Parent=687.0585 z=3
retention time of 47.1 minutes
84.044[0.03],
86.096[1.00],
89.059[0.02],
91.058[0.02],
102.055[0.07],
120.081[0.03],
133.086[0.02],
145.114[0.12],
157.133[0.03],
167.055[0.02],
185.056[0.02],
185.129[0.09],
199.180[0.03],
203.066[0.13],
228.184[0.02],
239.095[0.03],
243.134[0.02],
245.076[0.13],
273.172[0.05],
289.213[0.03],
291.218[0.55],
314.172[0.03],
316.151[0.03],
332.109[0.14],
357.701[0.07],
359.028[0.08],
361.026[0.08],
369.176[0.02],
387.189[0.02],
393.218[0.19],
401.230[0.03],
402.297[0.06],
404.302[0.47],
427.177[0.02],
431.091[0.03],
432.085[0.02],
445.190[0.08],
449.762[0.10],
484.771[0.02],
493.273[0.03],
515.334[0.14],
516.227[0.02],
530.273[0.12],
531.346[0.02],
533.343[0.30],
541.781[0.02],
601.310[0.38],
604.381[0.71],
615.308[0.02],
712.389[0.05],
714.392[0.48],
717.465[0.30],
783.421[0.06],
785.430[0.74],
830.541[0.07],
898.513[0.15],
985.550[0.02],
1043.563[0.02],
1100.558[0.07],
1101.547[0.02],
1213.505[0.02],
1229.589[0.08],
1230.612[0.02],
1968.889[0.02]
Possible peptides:
1. [iTRAQ4plex]-QQEALALSDELIAELK[iTRAQ4plex] (99%)
Precursor error: +4.1 ppm
Matched intensity: 81%
Backbone bonds with an ion: 15 of 15
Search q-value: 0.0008
Ion assignments: 84.044 = imm. E-H2O | 86.096 = imm. L/I | 102.055 = imm. E | 157.133 = internal-AL-CO | 185.056 = internal-SD-H2O | 185.129 = internal-AL | 203.066 = internal-SD | 243.134 = internal-EL | 245.076 = internal-DE | 273.172 = b1 | 291.218 = y1 | 314.172 = internal-EAL | 316.151 = internal-LSD | 332.109 = internal-SDE | 387.189 = internal-ALSD | 401.230 = b2 | 404.302 = y2 | 515.334 = y3-H2O | 530.273 = b3 | 533.343 = y3 | 601.310 = b4 | 604.381 = y4 | 714.392 = b5 | 717.465 = y5 | 785.430 = b6 | 830.541 = y6 | 898.513 = b7 | 985.550 = b8 | 1100.558 = b9

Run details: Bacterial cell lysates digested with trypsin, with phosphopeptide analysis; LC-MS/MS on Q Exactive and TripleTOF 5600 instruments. Conditions of this sample: organism: Helicobacter pylori. For digestion, trypsin was used.